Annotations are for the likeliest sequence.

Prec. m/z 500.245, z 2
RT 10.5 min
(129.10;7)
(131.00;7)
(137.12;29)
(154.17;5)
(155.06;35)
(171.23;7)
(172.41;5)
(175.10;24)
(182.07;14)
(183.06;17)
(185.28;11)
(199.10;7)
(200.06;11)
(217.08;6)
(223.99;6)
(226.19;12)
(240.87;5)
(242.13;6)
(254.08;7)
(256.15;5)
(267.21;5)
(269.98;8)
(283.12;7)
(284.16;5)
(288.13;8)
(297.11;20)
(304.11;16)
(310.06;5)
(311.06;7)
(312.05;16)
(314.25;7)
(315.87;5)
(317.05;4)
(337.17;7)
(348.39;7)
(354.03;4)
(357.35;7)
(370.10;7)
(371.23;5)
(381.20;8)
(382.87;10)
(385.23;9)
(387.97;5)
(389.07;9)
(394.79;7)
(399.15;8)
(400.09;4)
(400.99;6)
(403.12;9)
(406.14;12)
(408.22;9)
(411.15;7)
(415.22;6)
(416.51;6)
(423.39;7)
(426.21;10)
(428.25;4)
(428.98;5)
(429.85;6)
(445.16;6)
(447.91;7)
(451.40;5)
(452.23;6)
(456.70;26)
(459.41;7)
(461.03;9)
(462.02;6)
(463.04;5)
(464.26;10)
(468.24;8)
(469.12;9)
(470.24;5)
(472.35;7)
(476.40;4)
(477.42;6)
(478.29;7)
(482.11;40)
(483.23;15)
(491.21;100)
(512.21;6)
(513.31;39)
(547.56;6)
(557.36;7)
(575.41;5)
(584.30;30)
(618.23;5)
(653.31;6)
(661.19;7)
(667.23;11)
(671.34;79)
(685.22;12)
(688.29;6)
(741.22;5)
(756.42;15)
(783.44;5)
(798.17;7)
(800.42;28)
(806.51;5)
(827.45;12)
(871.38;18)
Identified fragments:
y1 +K(+8.01) 155.06
y2 +A 226.19
y3 +A 297.11
y4 +E 426.21
y5 +S 513.31
y6 +A 584.30
y7 +S 671.34
y8 +E 800.42
y9 +A 871.38
b2 +QA 200.06
y1-H2O 137.12
y4-H2O 408.22
y7-H2O 653.31
b2-H2O 182.07
b2-NH3 183.06
b3-H2O 311.06
b3-NH3 312.05
b4-NH3 399.15
b5-H2O 469.12
b7-H2O 685.22
precursor-H2O^2 491.21
Sequence: QAESASEAAK(+8.01) (0.99)
Formula: C33[13C]6H66N10[15N]2O18; Monoisotopic mass: 998.4760 Da; Cleavages seen: 9 of 9; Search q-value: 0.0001; Organism: Homo sapiens; Observed mass: 998.475 Da; Residues the ladder does not order: none

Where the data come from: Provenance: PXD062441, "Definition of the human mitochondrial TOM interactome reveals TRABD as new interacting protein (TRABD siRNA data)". Sample from Homo sapiens. Sample details: strain: HEK293 Flp-In T-REx; material: whole cell lysate; medium: SILAC DMEM high glucose with 10% dialyzed FBS; time: 72 h after siRNA transfection; silac mix: TRABD siRNA versus non-targeting siRNA. Proteins were digested with trypsin. Run on Orbitrap Ascend, fragmented with HCD. Fragment masses are of low resolution, good to about 0.5 m/z.